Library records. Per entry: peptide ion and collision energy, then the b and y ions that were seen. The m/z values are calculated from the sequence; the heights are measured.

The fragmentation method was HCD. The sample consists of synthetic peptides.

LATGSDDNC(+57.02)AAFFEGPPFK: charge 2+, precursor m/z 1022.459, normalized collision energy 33
147.113	49	y1
185.128	241	b2
286.176	51	b3
294.181	35	y2
391.234	199	y3
488.287	949	y4
545.308	999	y5
674.351	350	y6
821.419	544	y7
968.488	645	y8
1039.525	641	y9
1110.562	523	y10
1270.593	368	y11
1384.635	154	y12
1499.662	99	y13
1614.689	77	y14
1701.721	54	y15
1758.743	71	y16
1859.791	28	y17

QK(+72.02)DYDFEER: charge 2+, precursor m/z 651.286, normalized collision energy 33
175.119	333	y1
304.162	404	y2
329.182	70	b2
433.204	155	y3
580.273	586	y4
695.299	449	y5
858.363	479	y6
973.390	999	y7
1173.506	109	y8

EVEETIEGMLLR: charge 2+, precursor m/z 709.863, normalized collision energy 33
175.119	999	y1
229.118	905	b2
288.203	257	y2
358.161	166	b3
401.287	119	y3
589.349	589	y5
718.392	782	y6
831.476	406	y7
932.523	471	y8
1061.566	265	y9
1190.609	297	y10

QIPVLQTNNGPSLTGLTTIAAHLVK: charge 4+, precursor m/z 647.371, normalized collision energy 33
147.113	277	y1
242.150	780	b2
246.181	181	y2
359.265	210	y3
376.245	74	y7++
426.769	96	y8++
438.271	671	b4
477.293	100	y9++
496.324	311	y4
551.355	253	b5
562.345	88	y11++
567.361	371	y5
612.869	206	y12++
638.398	980	y6
669.411	61	y13++
679.414	136	b6
712.927	54	y14++
751.482	413	y7
761.454	381	y15++
789.964	139	y16++
852.530	695	y8
953.578	999	y9
1066.662	218	y10
1123.683	839	y11
1224.731	783	y12
1337.815	124	y13
1424.847	80	y14

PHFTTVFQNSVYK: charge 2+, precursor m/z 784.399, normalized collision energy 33
147.113	181	y1
235.119	999	b2
310.176	200	y2
382.187	220	b3
496.277	127	y4
610.320	76	y5
735.872	129	y12++
885.446	152	y7
984.515	77	y8
1072.521	122	b9
1085.563	125	y9
1186.610	313	y10
1333.679	322	y11

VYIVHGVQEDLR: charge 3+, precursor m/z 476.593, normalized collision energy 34
175.119	58	y1
263.139	999	b2
288.203	373	y2
306.679	4	b5++
376.223	9	b3
403.230	24	y3
477.244	238	y8++
513.274	12	b9++
526.778	44	y9++
532.273	21	y4
583.320	21	y10++
660.331	66	y5
664.852	23	y11++
669.372	13	b6
759.400	50	y6
816.421	362	y7
953.480	152	y8
1052.548	54	y9

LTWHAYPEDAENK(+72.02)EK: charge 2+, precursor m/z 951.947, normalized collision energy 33
147.113	98	y1
215.139	41	b2
276.155	70	y2
476.271	123	y3
538.277	177	b4
590.314	268	y4
609.314	374	b5
719.357	70	y5
751.842	119	y12++
772.378	275	b6
790.394	242	y6
895.405	33	y14++
905.421	112	y7
1034.464	49	y8
1113.500	73	b9
1131.516	999	y9
1294.580	394	y10
1313.580	50	b11
1365.617	321	y11
1502.676	81	y12

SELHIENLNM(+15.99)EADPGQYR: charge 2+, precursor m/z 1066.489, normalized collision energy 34
175.119	46	y1
217.082	33	b2
338.182	24	y2
467.225	253	b4
580.309	99	b5
620.315	999	y5
709.352	62	b6
735.342	17	y6
806.379	28	y7
823.394	38	b7
901.910	14	y15++
935.422	20	y8
936.479	42	b8
1050.521	21	b9
1196.500	23	y10
1309.584	17	y11
1423.627	15	y12
1512.663	17	b13
1552.670	27	y13
1665.754	14	y14
1666.738	16	b15

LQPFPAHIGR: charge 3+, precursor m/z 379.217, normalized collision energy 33
175.119	237	y1
232.140	111	y2
241.645	289	y4++
242.150	131	b2
277.164	77	y5++
325.690	347	y6++
345.224	211	y3
399.224	53	y7++
482.283	253	y4
553.320	241	y5
650.373	999	y6
797.442	98	y7

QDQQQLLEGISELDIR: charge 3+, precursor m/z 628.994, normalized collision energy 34
175.119	452	y1
244.093	42	b2
288.203	999	y2
372.151	130	b3
403.230	114	y3
500.210	162	b4
516.314	199	y4
628.269	328	b5
645.357	209	y5
732.389	790	y6
741.353	259	b6
845.473	95	y7
854.437	60	b7
902.494	507	y8
1031.537	469	y9
1040.501	58	b9
1144.621	98	y10